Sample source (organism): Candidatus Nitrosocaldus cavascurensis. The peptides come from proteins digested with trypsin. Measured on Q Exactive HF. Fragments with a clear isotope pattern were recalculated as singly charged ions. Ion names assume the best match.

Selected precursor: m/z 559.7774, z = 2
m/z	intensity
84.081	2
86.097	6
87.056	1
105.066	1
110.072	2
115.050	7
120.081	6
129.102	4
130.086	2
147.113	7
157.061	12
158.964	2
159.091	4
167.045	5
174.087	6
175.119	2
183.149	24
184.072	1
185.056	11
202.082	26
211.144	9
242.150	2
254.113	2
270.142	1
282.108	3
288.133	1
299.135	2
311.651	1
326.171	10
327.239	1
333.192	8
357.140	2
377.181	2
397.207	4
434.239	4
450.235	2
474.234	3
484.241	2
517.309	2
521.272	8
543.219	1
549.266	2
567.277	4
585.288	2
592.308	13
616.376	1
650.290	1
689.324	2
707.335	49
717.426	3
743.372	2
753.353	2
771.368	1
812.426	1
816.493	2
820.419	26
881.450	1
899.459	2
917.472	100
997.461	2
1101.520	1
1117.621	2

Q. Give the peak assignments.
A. 147.113 is y1 | 333.192 is y2 | 434.239 is y3 | 521.272 is y4 | 592.308 is y5 | 707.335 is y6 | 820.419 is y7 | 917.472 is y8 | 202.082 is b2 | 299.135 is b3 | 129.102 is y1-H2O | 130.086 is y1-NH3 | 689.324 is y6-H2O | 899.459 is y8-H2O | 450.235 is y8-H2O++ | 184.072 is b2-H2O | 185.056 is b2-NH3 | 282.108 is b3-NH3 | 174.087 is a2 | 183.149 is internal-PL-CO | 211.144 is internal-PL | 288.133 is internal-TW | 326.171 is internal-PLD | 397.207 is internal-PLDA | 484.241 is internal-PLDAS | 585.288 is internal-PLDAST | 84.081 is immonium K-NH3 | 86.097 is immonium L/I | 87.056 is immonium N | 159.091 is immonium W

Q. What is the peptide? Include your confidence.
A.
#1 SNPLDASTWK (prob. 0.99)

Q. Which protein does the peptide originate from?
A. Cupredoxin (NCAV_1650, A0A2K5AT37), residues 94 to 103.

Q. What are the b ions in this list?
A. b2 and b3.

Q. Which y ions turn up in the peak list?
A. y1, y2, y3, y4, y5, y6, y7 and y8.

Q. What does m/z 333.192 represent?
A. m/z 333.192, ion y2, the last 2 residues (WK), charge 1+.